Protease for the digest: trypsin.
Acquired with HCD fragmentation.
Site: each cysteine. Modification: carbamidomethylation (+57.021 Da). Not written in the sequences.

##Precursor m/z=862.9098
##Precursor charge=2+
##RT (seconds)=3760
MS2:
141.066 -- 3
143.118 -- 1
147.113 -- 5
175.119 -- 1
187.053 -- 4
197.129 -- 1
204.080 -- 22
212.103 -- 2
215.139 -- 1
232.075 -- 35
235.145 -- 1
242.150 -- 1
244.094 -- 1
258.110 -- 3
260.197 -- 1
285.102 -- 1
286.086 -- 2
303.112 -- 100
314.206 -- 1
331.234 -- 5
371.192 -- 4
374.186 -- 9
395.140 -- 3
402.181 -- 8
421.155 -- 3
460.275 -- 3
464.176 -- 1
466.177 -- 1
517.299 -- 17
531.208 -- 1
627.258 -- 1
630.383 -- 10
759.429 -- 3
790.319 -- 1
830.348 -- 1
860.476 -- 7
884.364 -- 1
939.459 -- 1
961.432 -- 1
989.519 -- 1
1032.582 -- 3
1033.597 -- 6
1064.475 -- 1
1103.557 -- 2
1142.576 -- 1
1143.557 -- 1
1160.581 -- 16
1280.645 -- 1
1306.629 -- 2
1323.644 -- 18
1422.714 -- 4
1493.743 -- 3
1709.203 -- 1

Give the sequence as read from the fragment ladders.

Given a precursor m/z of 862.9098 and a charge of 2+, the neutral mass equals 1723.805 Da.

y-ion series, C-terminus onward, starting at 19.018 (water plus a proton):
y1 147.113: +128.095 = K
y2 260.197: +113.084 = L/I
y3 331.234: +71.037 = A
y4 460.275: +129.041 = E
y5 517.299: +57.024 = G
y6 630.383: +113.084 = L/I
y7 759.429: +129.046 = E
y8 860.476: +101.047 = T
y9 989.519: +129.043 = E
y10 1103.557: +114.038 = N
y11 1160.581: +57.024 = G
y12 1323.644: +163.063 = Y
y13 1422.714: +99.070 = V
y14 1493.743: +71.029 = A
MH+ exceeds the last y ion by 231.07, corresponding to a gap, perhaps A + C(+57.02)

b ladder as read from the N-terminus, with a proton (1.007) as the base:
b2 232.075: +231.068 = a gap, perhaps A + C(+57.02)
b3 303.112: +71.037 = A
b4 402.181: +99.069 = V

The steps fix <gap 231.068>AVYGNETELGEALK, where a mass stands for residues that they leave open. Mass does not tell L from I, so L stands for either.

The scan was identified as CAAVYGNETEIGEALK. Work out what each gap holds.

Gap 231.068 -> C[Carbamidomethyl]A (231.068)
Total: 1723.809 Da calculated, 1723.805 Da from the precursor.

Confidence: 99%
What each peak is:
147.11  y1
204.08  a2
232.08  b2
242.15  internal AAV
244.09  internal NE
258.11  internal GEA
260.20  y2
285.10  b3-H2O
303.11  b3
314.21  y3-NH3
331.23  y3
371.19  internal IGEA
374.19  a4
402.18  b4
460.28  y4
464.18  internal YGNE
517.30  y5
630.38  y6
759.43  y7
860.48  y8
989.52  y9
1103.56  y10
1142.58  y11-H2O
1143.56  y11-NH3
1160.58  y11
1306.63  y12-NH3
1323.64  y12
1422.71  y13
1493.74  y14